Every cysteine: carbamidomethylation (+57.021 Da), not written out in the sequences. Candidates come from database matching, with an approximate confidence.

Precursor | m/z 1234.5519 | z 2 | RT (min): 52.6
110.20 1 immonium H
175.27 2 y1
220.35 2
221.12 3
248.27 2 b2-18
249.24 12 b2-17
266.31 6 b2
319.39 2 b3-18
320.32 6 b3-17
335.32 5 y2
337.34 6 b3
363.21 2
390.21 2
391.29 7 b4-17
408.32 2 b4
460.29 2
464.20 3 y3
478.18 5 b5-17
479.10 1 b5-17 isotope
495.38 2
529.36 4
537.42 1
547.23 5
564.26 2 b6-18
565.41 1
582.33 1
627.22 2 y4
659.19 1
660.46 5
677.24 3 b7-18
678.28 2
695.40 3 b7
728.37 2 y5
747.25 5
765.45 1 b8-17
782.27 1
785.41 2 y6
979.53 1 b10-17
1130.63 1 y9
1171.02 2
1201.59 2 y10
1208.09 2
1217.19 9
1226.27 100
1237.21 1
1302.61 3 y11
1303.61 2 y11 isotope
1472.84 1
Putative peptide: QHAASSLSVDGLTAEDTGTYECR (99%)
Molecular formula: C100H158N30O41S | Precursor mass error: -1.2 ppm | Share of listed intensity explained: 36% | Backbone bonds with an ion: 13 of 22 | Protein match: Basigin (Bsg, P18572) | Position in protein: 87-109 | Taxon: Mus musculus

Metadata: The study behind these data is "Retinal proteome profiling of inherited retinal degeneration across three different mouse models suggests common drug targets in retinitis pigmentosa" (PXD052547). Sample source (organism): Mus musculus. Sample details: material: retina; genotype: RhoP23H/WT heterozygous; health: retinitis pigmentosa model (autosomal dominant). Protein digestion was performed with trypsin. Note that the data were acquired on Orbitrap Fusion Lumos with HCD fragmentation. The fragment scans are low resolution (about ±0.5 m/z).